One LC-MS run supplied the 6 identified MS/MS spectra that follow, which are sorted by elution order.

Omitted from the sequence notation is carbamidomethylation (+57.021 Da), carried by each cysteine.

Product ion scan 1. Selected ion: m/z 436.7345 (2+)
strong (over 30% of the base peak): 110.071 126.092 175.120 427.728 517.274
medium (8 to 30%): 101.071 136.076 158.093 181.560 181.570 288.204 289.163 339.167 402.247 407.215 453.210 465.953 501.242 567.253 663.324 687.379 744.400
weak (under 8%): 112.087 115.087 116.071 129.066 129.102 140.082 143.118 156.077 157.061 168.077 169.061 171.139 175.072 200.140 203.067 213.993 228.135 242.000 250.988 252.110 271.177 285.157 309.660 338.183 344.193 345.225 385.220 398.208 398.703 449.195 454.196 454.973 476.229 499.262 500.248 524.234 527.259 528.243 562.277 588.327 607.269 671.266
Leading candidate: QGK(ac)DNLR (prob. 99%)
PTMs: acetylation on K3
Elemental formula: C35H61N13O13
Calculated mass: 871.4512 Da
Backbone bonds with an ion: 6 of 6
Protein match: Chromatin structure-remodeling complex protein RSC6 (RSC6, P25632)
Peaks accounted for:
- 175.120: y1
- 288.204: y2
- 402.247: y3
- 517.274: y4
- 687.379: y5
- 344.193: y5++
- 744.400: y6
- 271.177: y2-NH3
- 385.220: y3-NH3
- 499.262: y4-H2O
- 500.248: y4-NH3
- 168.077: b2-H2O
- 169.061: b2-NH3
- 338.183: b3-H2O
- 339.167: b3-NH3
- 453.210: b4-H2O
- 454.196: b4-NH3
- 567.253: b5-H2O
- 101.071: a1
- 158.093: a2
- 427.728: prec-H2O++
- 200.140: internal GK(ac)-CO
- 228.135: internal GK(ac)
- 112.087: Imm-R-NH3
- 126.092: Imm-K(ac)-NH3
- 143.118: Imm-K(ac)

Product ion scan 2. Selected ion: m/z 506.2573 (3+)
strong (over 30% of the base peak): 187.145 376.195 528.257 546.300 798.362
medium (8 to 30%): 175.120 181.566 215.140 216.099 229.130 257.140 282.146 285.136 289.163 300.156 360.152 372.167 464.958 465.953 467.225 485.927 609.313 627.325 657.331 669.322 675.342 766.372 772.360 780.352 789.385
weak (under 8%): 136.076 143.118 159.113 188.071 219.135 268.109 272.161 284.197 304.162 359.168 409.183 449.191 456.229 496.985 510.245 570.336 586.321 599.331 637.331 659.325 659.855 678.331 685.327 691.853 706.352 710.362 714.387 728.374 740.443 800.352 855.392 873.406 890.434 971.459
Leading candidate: FHSVGVTNEK(ac)SNR (prob. 99%)
PTMs: acetylation on K10
Elemental formula: C64H101N21O22
Calculated mass: 1515.7430 Da
Backbone bonds with an ion: 10 of 12
Protein match: Bud site selection protein RAX1 (RAX1, Q08760)
Peaks accounted for:
- 175.120: y1
- 289.163: y2
- 376.195: y3
- 546.300: y4
- 675.342: y5
- 789.385: y6
- 890.434: y7
- 285.136: b2
- 372.167: b3
- 528.257: b5
- 627.325: b6
- 728.374: b7
- 971.459: b9
- 359.168: y3-NH3
- 657.331: y5-H2O
- 772.360: y6-NH3
- 873.406: y7-NH3
- 510.245: b5-H2O
- 609.313: b6-H2O
- 710.362: b7-H2O
- 257.140: a2
- 599.331: a6
- 216.099: internal TN
- 272.161: internal EK(ac)-CO
- 282.146: internal EK(ac)-H2O
- 300.156: internal EK(ac)
- 143.118: Imm-K(ac)

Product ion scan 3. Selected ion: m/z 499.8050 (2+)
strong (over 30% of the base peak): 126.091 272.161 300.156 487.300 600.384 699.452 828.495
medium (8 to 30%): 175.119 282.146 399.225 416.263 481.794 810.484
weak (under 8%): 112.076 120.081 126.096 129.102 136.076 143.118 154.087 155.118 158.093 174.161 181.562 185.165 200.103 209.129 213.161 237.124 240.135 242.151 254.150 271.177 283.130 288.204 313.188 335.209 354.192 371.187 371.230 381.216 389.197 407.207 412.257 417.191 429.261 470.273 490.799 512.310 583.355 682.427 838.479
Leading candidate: K(ac)EVLAQIR (prob. 95%)
PTMs: acetylation on K1
Elemental formula: C44H79N13O13
Calculated mass: 997.5920 Da
Backbone bonds with an ion: 7 of 7
Protein match: Importin subunit beta-3 (PSE1, P32337)
Peaks accounted for:
- 175.119: y1
- 288.204: y2
- 416.263: y3
- 487.300: y4
- 600.384: y5
- 699.452: y6
- 828.495: y7
- 300.156: b2
- 399.225: b3
- 512.310: b4
- 158.093: y1-NH3
- 271.177: y2-NH3
- 470.273: y4-NH3
- 682.427: y6-NH3
- 810.484: y7-H2O
- 282.146: b2-H2O
- 283.130: b2-NH3
- 381.216: b3-H2O
- 143.118: a1
- 272.161: a2
- 371.230: a3
- 490.799: prec-H2O++
- 185.165: internal VL-CO
- 200.103: internal AQ
- 213.161: internal VL
- 242.151: internal QI
- 313.188: internal LAQ
- 412.257: internal VLAQ
- 126.091: Imm-K(ac)-NH3

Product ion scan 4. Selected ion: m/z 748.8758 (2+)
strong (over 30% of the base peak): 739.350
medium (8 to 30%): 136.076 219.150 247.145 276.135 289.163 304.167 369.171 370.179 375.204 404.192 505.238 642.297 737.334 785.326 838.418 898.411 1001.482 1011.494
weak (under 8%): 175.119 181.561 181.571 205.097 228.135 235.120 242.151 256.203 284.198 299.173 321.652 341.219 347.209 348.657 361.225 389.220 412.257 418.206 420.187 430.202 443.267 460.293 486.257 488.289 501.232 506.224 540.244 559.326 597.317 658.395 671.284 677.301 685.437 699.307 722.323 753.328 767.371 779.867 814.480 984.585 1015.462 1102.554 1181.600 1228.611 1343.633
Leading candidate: SDLK(ac)IINSDMYR (prob. 90%)
PTMs: acetylation on K4
Elemental formula: C64H105N17O22S
Calculated mass: 1495.7341 Da
Backbone bonds with an ion: 6 of 11
Protein match: General transcription and DNA repair factor IIH subunit TFB4 (TFB4, Q12004)
Peaks accounted for:
- 175.119: y1
- 671.284: y5
- 785.326: y6
- 898.411: y7
- 1011.494: y8
- 1181.600: y9
- 486.257: b4
- 136.076: Imm-Y

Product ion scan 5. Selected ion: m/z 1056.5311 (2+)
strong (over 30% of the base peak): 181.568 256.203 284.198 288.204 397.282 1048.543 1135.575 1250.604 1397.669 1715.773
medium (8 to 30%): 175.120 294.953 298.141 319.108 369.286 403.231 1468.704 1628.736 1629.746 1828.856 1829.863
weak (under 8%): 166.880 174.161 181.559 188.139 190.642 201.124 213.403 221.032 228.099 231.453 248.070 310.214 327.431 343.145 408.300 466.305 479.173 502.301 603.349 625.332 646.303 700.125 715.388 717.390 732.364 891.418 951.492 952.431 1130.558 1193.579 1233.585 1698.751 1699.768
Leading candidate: K(ac)LISCAFDSPSFNTVDLR (prob. 99%)
PTMs: acetylation on K1
Elemental formula: C93H146N24O30S
Calculated mass: 2111.0357 Da
Backbone bonds with an ion: 15 of 17
Protein match: Decapping nuclease RAI1 (RAI1, P53063)
Peaks accounted for:
- 175.120: y1
- 288.204: y2
- 403.231: y3
- 502.301: y4
- 603.349: y5
- 717.390: y6
- 951.492: y8
- 1048.543: y9
- 1135.575: y10
- 1250.604: y11
- 1397.669: y12
- 1468.704: y13
- 1628.736: y14
- 1715.773: y15
- 1828.856: y16
- 284.198: b2
- 397.282: b3
- 715.388: b6
- 1233.585: y11-NH3
- 1698.751: y15-NH3
- 466.305: b4-H2O
- 256.203: a2
- 369.286: a3
- 201.124: internal IS
- 248.070: internal SC
- 319.108: internal SCA
- 1629.746: y14 isotope
- 1699.768: y15-NH3 isotope
- 1829.863: y16 isotope

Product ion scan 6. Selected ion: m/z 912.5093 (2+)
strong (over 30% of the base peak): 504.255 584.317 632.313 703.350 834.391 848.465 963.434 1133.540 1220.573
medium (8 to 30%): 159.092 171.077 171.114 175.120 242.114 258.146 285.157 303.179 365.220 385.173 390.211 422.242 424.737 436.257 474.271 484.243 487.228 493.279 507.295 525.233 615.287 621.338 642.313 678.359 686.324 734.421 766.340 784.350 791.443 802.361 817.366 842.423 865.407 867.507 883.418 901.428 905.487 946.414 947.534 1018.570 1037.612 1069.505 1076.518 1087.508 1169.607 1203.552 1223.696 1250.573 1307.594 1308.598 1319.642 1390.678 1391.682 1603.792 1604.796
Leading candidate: ATTVDIWK(ac)ALVPNTPR (prob. 90%)
PTMs: acetylation on K8
Elemental formula: C83H134N22O24
Calculated mass: 1822.9941 Da
Backbone bonds with an ion: 5 of 15
Protein match: eIF-2-alpha kinase activator GCN1 (GCN1, P33892)
Peaks accounted for:
- 175.120: y1
- 584.317: y5
- 867.507: y8
- 1037.612: y9
- 1223.696: y10
- 159.092: Imm-W

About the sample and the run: The sample was sourced from Saccharomyces cerevisiae. The sample: material: cells; medium: medium lacking leucine and uracil. The proteins were cleaved with trypsin. MS2 spectra: HCD, acquired on Orbitrap Eclipse.